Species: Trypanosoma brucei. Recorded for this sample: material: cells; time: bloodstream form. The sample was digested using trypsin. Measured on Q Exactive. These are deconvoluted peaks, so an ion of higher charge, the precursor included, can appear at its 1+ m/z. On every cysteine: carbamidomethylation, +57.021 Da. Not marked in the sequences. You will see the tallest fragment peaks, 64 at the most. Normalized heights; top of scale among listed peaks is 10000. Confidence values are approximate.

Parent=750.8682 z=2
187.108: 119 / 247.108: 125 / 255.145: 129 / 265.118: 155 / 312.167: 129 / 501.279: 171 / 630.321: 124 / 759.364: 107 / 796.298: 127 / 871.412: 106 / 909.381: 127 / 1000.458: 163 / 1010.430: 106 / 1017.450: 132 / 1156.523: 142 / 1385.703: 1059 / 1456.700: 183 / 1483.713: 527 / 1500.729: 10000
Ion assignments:
  501.279 y5
  630.321 y6 +E
  759.364 y7 +E
  1017.450 y9 +EE
  1385.703 y12 +VLR
  871.412 b7
  1000.458 b8 +E
  255.145 y2-NH3
  312.167 y3-NH3
  1156.523 y10-NH3
  187.108 a2
  1500.729 precursor
Suggested sequence: DVLREEEEATGPR
Estimated confidence: 0.90
Modifications: none | Elemental formula: C61H101N19O25 | Monoisotopic mass: 1499.7216 Da | Mass error: +0.2 ppm | Intensity explained: 90% | Measured neutral mass: 1499.722 Da | Order not shown by the fragments: V2-R4, A9-R13